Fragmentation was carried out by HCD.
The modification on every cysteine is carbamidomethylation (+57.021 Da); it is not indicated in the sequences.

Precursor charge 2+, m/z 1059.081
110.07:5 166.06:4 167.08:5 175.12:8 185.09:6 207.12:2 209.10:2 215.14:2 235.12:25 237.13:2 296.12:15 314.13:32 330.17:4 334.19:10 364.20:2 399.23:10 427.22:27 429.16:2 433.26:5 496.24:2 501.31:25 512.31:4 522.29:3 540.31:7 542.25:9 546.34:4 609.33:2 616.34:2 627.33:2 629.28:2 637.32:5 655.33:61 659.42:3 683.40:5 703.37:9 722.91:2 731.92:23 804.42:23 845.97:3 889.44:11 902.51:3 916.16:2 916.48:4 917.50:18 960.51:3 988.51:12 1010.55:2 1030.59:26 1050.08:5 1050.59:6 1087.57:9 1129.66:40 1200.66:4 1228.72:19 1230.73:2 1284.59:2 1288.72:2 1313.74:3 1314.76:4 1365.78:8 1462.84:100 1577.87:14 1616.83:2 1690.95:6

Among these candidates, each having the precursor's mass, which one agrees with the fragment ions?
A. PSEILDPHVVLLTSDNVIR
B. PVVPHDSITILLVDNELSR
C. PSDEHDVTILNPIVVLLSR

Option A: PSEILDPHVVLLTSDNVIR.

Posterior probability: 99%
Peaks accounted for: 175.12 (y1+); 501.31 (y4+); 616.34 (y5+); 703.37 (y6+); 804.42 (y7+); 917.50 (y8+); 1030.59 (y9+); 1129.66 (y10+); 1228.72 (y11+); 1365.78 (y12+); 683.40 (y12++); 1462.84 (y13+); 731.92 (y13++); 1577.87 (y14+); 1690.95 (y15+); 845.97 (y15++); 902.51 (y16++); 185.09 (b2+); 314.13 (b3+); 427.22 (b4+); 540.31 (b5+); 655.33 (b6+); 889.44 (b8+); 988.51 (b9+); 1087.57 (b10+); 1200.66 (b11+); 1313.74 (b12+); 722.91 (y13-H2O++); 167.08 (b2-H2O+); 296.12 (b3-H2O+); 522.29 (b5-H2O+); 637.32 (b6-H2O+); 399.23 (a4+); 512.31 (a5+); 627.33 (a6+); 960.51 (a9+); 1050.08 (parent-H2O++); 207.12 (internal PH-CO); 215.14 (internal LT); 235.12 (internal PH); 237.13 (internal HV); 330.17 (internal SEI); 334.19 (internal PHV); 433.26 (internal PHVV); 546.34 (internal PHVVL); 659.42 (internal PHVVLL); 110.07 (imm. H); 1314.76 (b12+ M+1)